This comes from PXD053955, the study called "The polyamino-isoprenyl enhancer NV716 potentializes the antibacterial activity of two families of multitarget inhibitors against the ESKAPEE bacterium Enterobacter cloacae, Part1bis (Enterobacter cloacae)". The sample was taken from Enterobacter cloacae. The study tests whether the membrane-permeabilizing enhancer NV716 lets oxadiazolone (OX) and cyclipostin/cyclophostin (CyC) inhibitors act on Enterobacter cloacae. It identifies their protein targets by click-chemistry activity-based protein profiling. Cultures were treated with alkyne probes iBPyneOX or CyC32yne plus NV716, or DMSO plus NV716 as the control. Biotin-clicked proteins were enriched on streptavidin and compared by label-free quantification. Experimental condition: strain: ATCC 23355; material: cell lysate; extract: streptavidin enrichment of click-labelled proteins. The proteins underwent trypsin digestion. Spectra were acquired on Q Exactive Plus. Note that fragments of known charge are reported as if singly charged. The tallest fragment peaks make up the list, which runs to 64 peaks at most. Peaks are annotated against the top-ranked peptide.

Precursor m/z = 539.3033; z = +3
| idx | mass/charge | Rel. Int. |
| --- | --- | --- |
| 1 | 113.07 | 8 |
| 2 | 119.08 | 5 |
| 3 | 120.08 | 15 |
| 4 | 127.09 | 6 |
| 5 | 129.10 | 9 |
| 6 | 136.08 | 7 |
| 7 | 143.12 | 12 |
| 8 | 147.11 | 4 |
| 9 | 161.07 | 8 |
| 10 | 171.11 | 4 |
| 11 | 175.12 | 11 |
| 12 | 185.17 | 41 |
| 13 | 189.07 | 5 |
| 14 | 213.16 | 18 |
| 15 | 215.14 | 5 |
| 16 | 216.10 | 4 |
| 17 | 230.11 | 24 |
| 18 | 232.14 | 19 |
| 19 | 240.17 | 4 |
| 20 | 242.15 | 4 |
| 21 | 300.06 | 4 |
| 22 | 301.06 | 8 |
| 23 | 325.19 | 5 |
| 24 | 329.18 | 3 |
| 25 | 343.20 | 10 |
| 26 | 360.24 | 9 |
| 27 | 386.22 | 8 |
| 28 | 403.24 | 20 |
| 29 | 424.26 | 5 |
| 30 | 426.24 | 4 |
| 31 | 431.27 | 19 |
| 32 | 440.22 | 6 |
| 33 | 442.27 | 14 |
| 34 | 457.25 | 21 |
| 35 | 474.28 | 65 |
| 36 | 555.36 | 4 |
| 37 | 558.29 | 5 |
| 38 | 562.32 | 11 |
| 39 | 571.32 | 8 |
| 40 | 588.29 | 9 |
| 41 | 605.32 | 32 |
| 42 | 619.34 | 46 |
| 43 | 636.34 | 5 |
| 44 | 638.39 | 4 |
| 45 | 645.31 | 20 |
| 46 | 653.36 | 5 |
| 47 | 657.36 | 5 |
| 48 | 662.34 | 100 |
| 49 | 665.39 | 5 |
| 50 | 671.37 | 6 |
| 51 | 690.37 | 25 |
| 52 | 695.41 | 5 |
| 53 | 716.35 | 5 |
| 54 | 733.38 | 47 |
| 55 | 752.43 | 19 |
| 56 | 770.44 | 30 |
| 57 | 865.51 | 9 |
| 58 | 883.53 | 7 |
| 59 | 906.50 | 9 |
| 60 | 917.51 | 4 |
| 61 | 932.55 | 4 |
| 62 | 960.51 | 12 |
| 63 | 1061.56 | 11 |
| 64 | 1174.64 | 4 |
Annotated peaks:
| m/z | ion |
|---|---|
| 175.12 | y1 +R |
| 232.14 | y2 +G |
| 403.24 | y3 +K[Carbamyl] |
| 474.28 | y4 +A |
| 605.32 | y5 +M |
| 662.34 | y6 +G |
| 733.38 | y7 +A |
| 960.51 | y10 +GGL |
| 1061.56 | y11 +T |
| 1174.64 | y12 +L |
| 213.16 | b2 +VI |
| 442.27 | b4 +TQ |
| 555.36 | b5 +L |
| 770.44 | b8 +TGG |
| 883.53 | b9 +L |
| 386.22 | y3-NH3 |
| 457.25 | y4-NH3 |
| 588.29 | y5-NH3 |
| 645.31 | y6-NH3 |
| 716.35 | y7-NH3 |
| 424.26 | b4-H2O |
| 638.39 | b6-H2O |
| 695.41 | b7-H2O |
| 752.43 | b8-H2O |
| 865.51 | b9-H2O |
| 185.17 | a2 |
| 143.12 | internal-GL-CO |
| 161.07 | internal-GM-CO |
| 171.11 | internal-GL |
| 189.07 | internal-GM |
| 215.14 | internal-IT |
| 216.10 | internal-TGG |
| 230.11 | internal-TQ |
| 242.15 | internal-QL |
| 325.19 | internal-ITQ-H2O |
| 329.18 | internal-LTGG |
| 343.20 | internal-ITQ |
Best hit: VITQLTGGLAGMAK[Carbamyl]GR (probable)
PTMs: carbamylation on K14
Mass error: +0.3 ppm
Matched intensity: 71%
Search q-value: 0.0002
Observed mass: 1614.888 Da